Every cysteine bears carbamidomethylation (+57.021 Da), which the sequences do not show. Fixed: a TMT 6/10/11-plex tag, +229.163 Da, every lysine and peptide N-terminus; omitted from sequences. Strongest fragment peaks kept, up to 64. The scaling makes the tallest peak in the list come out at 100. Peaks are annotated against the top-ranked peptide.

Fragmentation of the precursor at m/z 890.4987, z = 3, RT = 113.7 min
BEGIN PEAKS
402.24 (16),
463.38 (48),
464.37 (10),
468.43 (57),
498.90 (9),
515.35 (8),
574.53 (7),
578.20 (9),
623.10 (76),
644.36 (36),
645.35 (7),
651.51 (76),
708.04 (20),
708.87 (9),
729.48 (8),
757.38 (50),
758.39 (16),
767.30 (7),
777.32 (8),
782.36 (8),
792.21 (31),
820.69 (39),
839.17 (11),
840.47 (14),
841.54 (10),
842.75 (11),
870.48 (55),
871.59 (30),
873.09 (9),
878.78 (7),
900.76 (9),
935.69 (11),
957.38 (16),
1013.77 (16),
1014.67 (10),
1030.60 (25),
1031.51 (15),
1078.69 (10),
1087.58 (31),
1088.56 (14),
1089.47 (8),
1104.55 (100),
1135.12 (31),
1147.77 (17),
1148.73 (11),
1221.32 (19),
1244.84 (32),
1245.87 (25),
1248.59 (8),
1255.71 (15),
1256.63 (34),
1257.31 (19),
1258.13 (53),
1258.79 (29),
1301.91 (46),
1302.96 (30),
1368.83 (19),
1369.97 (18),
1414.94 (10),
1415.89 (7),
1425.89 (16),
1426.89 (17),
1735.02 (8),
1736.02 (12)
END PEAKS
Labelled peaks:
m/z 1104.55: b17++
m/z 623.10: y7++
m/z 651.51: y8++
m/z 468.43: y4++
m/z 870.48: b6
m/z 757.38: b5
m/z 463.38: y2
m/z 1301.91: y8
m/z 820.69: y12++
m/z 644.36: b4
m/z 1244.84: y7
m/z 1135.12: y17++
m/z 1087.58: b8
m/z 792.21: y11++
m/z 1302.96: y8 isotope
m/z 871.59: b6 isotope
m/z 1030.60: b7
m/z 1245.87: y7 isotope
m/z 708.04: y9++
m/z 1368.83: b11
m/z 1369.97: b11 isotope
m/z 1147.77: y6 or b18++
m/z 1426.89: b12 isotope
m/z 1013.77: y15++
m/z 1425.89: b12
m/z 402.24: b2
m/z 758.39: b5 isotope
m/z 957.38: y14++
m/z 1031.51: b7 isotope
m/z 1255.71: b10
m/z 1088.56: b8 isotope
m/z 935.69: y4
m/z 464.37: y2 isotope
m/z 1414.94: y9
m/z 900.76: y13++
m/z 515.35: b3
m/z 729.48: a5
m/z 1735.02: b15
m/z 1415.89: y9 isotope
m/z 574.53: y6++
m/z 645.35: b4 isotope
First choice: GDLELICGPALGPPDKDSK
Confidence: 0.99
Next best: -
Modified residues: only the fixed ones | Formula: C109[13C]12H200N25[15N]3O36S | Calculated monoisotopic mass: 2668.4714 Da | Precursor error: +1.1 ppm | Matched intensity: 77% | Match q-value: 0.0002 | Residues whose order the peaks leave open: G1-D2, P9-A10, P14-D15, K16-D17, S18-K19

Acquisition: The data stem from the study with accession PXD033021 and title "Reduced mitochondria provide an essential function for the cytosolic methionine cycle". Biological source: Paratrimastix pyriformis. Conditions of this sample: material: cells; tmt channels: differential centrifugation subcellular fractions (LOPIT). The proteins underwent trypsin digestion. Mass spectrometer: Orbitrap Fusion. Fragmentation method: CID. Low-resolution MS/MS; allow 0.5 m/z on fragment masses.